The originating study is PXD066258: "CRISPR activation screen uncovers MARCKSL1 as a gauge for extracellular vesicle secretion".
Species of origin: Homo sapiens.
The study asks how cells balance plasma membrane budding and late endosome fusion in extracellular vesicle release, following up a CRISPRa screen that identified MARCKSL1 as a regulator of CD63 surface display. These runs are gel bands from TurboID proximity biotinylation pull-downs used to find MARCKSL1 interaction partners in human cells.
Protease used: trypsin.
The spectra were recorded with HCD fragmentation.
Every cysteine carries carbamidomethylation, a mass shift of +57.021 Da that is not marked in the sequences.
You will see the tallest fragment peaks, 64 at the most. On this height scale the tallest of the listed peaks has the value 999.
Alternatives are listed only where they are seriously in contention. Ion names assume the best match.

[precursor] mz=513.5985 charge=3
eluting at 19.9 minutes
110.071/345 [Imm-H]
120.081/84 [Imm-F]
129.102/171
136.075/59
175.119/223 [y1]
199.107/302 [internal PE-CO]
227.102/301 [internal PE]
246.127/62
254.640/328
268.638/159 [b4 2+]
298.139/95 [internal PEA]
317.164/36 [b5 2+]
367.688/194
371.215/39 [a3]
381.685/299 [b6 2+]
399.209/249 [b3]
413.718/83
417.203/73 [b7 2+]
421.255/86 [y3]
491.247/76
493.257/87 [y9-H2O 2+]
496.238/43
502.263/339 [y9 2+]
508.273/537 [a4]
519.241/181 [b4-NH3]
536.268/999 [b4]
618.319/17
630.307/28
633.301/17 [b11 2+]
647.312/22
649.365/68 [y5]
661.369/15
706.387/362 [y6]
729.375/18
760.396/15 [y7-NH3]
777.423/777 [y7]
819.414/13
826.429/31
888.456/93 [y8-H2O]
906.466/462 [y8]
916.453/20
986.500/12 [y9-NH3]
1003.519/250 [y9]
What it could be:
#1 RQNHPEAGEVFVR 99%
Modifications: none; Calculated mass: 1537.7750 Da; Intensity explained: 85%; Bond coverage: 9 of 12; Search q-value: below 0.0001; Stretches of unproven order: R1-N3, E9-V10